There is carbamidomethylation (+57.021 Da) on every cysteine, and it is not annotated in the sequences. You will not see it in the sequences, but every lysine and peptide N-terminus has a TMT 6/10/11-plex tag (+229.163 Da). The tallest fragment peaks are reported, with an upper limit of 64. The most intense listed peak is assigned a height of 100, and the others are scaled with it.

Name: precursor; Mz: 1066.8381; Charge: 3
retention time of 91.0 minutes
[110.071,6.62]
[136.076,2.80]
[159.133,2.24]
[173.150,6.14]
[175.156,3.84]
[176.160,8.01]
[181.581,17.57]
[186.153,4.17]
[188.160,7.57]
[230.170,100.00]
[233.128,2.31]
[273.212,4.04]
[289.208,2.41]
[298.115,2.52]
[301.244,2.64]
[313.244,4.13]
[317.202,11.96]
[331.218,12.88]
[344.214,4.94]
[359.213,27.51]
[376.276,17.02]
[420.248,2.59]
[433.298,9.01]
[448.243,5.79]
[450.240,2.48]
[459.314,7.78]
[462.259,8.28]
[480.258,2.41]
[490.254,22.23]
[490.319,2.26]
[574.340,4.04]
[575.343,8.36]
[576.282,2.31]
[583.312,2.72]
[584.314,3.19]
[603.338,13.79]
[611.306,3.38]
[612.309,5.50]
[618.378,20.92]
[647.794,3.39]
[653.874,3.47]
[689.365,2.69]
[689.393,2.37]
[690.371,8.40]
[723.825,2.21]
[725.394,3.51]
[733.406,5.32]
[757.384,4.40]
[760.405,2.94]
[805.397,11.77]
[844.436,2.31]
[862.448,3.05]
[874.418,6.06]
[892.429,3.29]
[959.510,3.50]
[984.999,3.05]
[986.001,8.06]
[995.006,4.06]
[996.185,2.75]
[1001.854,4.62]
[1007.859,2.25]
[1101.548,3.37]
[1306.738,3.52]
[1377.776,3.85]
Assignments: whole tag = 230.170, b1 = 359.213, b2 = 490.254, y4 = 618.378, y1 = 376.276, b3 = 603.338, a1 = 331.218, b5 = 805.397, y2 = 433.298, b4 = 690.371, a3 = 575.343, a2 = 462.259, b6-H3PO4 = 874.418, y5 = 733.406, internal SKE = 574.340, y9 = 1377.776, y8 = 1306.738, y8 2+ = 653.874, b8-H3PO4 = 1101.548, y6 = 862.448, internal SKED = 689.365, y9 2+ = 689.393, y6-H2O = 844.436
Assignment: EMLSDS(+79.97)LNNS(+79.97)NNIASKEDGQGK
Probability: 0.99
Other possibilities: none in contention
Calculated mass: 3197.4921 Da
Mass error: +0.1 ppm
Bonds covered: 12 of 21
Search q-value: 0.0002
Precursor neutral mass: 3197.492 Da

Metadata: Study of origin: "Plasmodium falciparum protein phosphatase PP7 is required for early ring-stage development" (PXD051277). The sample comes from Plasmodium falciparum 3D7. Sample conditions: strain: 3D7 DiCre PP7-HA:loxP; material: schizonts (saponin-lysed parasite pellet); medium: RPMI 1640 with Albumax II in human erythrocytes; extract: SMOAC phosphopeptide enrichment, basic reversed-phase fractionation; tmt channels: vehicle (DMSO) vs rapamycin-induced PP7 disruption, 5 each; fraction: fraction 4. For digestion, trypsin was used. The instrument was Orbitrap Eclipse, and the fragmentation method was HCD.